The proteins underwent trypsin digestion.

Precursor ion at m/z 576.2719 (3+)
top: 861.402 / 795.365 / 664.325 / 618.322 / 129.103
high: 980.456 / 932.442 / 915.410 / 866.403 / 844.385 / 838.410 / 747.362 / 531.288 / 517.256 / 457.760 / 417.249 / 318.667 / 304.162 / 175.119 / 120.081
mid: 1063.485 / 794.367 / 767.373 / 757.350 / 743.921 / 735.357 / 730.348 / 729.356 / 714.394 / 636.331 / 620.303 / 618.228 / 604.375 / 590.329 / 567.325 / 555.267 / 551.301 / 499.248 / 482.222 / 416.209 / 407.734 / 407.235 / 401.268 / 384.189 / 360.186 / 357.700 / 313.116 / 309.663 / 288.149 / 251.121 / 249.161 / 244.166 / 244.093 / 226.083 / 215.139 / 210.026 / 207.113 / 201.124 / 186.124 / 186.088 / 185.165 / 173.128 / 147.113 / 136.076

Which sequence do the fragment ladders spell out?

The 3+ precursor ion, m/z 576.2719, has neutral mass 1725.794 Da.

y-ion ladder, read starting at the C-terminus, from H2O plus a proton (19.018):
y1 175.119: +156.101 = R
y2 304.162: +129.043 = E
y3 417.249: +113.087 = L/I
y4 531.288: +114.039 = N
y5 618.322: +87.034 = S
y6 747.362: +129.040 = E
y7 861.402: +114.040 = N
y8 932.442: +71.040 = A
y9 1063.485: +131.043 = M
Gap between the last y ion and the whole peptide (MH+): 663.32 = an unassigned stretch

With a proton (1.007) as the starting point, the b ladder from the N-terminus reads:
b2 288.149: +287.142 = maybe M + R, or T + W; order not shown
b3 416.209: +128.060 = Q
b4 517.256: +101.047 = T
b5 664.325: +147.069 = F
b6 795.365: +131.040 = M
b7 866.403: +71.038 = A

These steps get as far as <287.142>QTFMANESNLER, leaving the gaps open. L = Leu or Ile.

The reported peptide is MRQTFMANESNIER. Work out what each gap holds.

The gap of 287.142 is MR, calculated 287.142.
The whole peptide comes to 1725.793 Da, against 1725.794 measured.

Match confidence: very high
Peaks accounted for: imm F 120.081 | y1 175.119 | int. AN 186.088 | int. NE-H2O 226.083 | int. NE 244.093 | b2 288.149 | y2 304.162 | y5²⁺ 309.663 | b3 416.209 | y3 417.249 | b4-H2O 499.248 | b4 517.256 | y4 531.288 | y5 618.322 | a5 636.331 | b5 664.325 | y6-H2O 729.356 | y6 747.362 | a6 767.373 | b6 795.365 | a7 838.410 | y7-NH3 844.385 | y7 861.402 | b7 866.403 | y8-NH3 915.410 | y8 932.442 | y9 1063.485